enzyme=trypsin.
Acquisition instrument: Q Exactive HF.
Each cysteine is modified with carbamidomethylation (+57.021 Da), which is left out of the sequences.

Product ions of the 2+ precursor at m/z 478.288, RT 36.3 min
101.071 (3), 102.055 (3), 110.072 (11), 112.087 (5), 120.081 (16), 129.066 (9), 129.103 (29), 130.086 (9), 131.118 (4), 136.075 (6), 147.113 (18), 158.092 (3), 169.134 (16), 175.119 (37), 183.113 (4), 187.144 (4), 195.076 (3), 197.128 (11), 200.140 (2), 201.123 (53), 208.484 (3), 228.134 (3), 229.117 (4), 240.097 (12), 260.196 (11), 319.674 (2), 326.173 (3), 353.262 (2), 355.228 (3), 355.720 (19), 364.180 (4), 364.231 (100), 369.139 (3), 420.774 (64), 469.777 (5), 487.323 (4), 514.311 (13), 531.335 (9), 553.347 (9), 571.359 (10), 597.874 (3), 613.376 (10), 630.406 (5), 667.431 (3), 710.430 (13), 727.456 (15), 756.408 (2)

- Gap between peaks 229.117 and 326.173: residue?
  The gap amounts to 97.056; the matching residue is proline (P) at residue mass 97.053.

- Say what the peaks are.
  m/z 175.12: y1
m/z 531.34: y4
m/z 630.41: y5
m/z 727.46: y6
m/z 364.23: y6 2+
m/z 420.77: y7 2+
m/z 229.12: b2
m/z 326.17: b3
m/z 158.09: y1-NH3
m/z 514.31: y4-NH3
m/z 613.38: y5-NH3
m/z 710.43: y6-NH3
m/z 355.23: y6-H2O 2+
m/z 355.72: y6-NH3 2+
m/z 201.12: a2
m/z 469.78: p-NH3 2+
m/z 169.13: int(PV-CO)
m/z 197.13: int(PV)
m/z 553.35: int(PVSLR)
m/z 112.09: imm(R-NH3)

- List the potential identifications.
  DLPVSLRR
Conf.: near certain, 99%
Alternatives: -

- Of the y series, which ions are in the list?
  y1, y4, y5, y6 and y7.

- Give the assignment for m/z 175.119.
  Assignment for m/z 175.119: y1, i.e. the last residue (R), charge 1+.

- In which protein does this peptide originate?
  Angiotensin-converting enzyme (ACE, P12821), residues 403 to 410.

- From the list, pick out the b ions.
  b2 and b3.